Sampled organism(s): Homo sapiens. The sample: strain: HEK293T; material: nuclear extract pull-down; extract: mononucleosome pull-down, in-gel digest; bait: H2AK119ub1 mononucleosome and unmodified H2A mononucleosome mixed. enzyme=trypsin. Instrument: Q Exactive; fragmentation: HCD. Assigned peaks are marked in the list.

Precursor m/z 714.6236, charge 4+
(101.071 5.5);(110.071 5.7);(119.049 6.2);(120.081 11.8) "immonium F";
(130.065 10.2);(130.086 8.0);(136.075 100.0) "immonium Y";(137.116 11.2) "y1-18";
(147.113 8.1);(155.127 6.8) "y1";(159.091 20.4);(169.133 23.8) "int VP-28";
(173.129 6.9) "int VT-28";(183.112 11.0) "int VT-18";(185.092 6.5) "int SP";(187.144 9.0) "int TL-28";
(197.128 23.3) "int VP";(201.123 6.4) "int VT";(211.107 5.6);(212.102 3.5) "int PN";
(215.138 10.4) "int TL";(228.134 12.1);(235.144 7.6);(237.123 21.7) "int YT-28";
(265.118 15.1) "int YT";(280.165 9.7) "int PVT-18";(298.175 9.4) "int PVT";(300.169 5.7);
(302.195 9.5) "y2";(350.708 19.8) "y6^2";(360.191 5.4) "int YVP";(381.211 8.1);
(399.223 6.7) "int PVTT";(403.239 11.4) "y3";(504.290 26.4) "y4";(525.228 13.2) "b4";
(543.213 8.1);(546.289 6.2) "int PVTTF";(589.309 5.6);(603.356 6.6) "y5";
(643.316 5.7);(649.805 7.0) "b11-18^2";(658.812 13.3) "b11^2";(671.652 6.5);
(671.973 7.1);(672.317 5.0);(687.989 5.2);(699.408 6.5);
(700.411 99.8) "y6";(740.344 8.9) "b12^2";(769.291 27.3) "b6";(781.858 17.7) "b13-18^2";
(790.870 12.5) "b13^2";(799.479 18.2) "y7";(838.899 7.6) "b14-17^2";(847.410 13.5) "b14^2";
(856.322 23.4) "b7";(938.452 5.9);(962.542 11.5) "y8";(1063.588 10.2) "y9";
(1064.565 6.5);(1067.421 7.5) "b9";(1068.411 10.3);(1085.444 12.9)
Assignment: R(+10.01)NEDEDSPNK(+8.01)LYTLVTYVPVTTFK(+8.01) (very high)
Error: +1.9 ppm | From protein: Large ribosomal subunit protein eL31 (RPL31, P62899) | Location: 92-115 | Precursor neutral mass: 2854.465 Da